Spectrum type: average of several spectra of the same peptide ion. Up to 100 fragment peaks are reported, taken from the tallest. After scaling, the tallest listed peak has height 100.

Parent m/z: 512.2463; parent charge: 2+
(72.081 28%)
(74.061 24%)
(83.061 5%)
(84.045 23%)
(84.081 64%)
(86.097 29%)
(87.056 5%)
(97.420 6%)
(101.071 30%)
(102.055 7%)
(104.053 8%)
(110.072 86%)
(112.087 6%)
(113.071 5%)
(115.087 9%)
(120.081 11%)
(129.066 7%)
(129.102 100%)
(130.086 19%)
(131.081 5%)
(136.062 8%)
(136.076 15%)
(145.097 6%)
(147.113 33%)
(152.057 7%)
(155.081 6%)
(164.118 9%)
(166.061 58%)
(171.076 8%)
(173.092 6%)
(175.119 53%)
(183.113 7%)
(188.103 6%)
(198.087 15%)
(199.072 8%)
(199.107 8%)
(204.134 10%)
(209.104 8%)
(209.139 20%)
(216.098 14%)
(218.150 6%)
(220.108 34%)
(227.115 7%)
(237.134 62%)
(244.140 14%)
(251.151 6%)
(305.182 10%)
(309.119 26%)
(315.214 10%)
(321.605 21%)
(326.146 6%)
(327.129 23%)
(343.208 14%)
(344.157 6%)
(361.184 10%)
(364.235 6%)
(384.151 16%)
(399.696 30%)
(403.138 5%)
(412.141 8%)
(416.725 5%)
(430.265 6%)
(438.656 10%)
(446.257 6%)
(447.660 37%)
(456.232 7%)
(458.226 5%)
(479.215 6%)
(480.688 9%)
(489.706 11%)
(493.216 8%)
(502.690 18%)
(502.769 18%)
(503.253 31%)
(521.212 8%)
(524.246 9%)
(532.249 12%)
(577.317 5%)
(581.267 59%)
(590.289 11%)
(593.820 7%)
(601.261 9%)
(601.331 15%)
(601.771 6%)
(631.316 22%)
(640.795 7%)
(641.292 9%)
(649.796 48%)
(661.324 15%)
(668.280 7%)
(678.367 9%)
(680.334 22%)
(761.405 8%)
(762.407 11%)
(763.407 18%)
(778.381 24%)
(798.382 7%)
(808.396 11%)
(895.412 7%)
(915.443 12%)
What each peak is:
- 175.12: y1 +R
- 361.18: y3 +AD
- 524.25: y4 +Y
- 581.27: y5 +G
- 680.33: y6 +V
- 808.40: y7 +Q
- 216.10: b2 +QS
- 344.16: b3 +Q
- 198.09: b2-H2O
- 199.07: b2-NH3
- 326.15: b3-H2O
- 327.13: b3-NH3
- 101.07: a1
- 188.10: a2
- 72.08: imm. V
- 84.05: imm. Q-NH3
- 112.09: imm. R-NH3
- 136.08: imm. Y
Call: QSQVGYADR (confidence 99%)
Chemical formula: C42H66N14O16
Theoretical neutral mass: 1022.4781 Da
Intensity explained: 21%
Bond coverage: 6 of 8
Organism: Escherichia coli
Order not shown by the fragments: Q1-S2, A7-D8

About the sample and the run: Organism: Escherichia coli. Precursors were fragmented using HCD.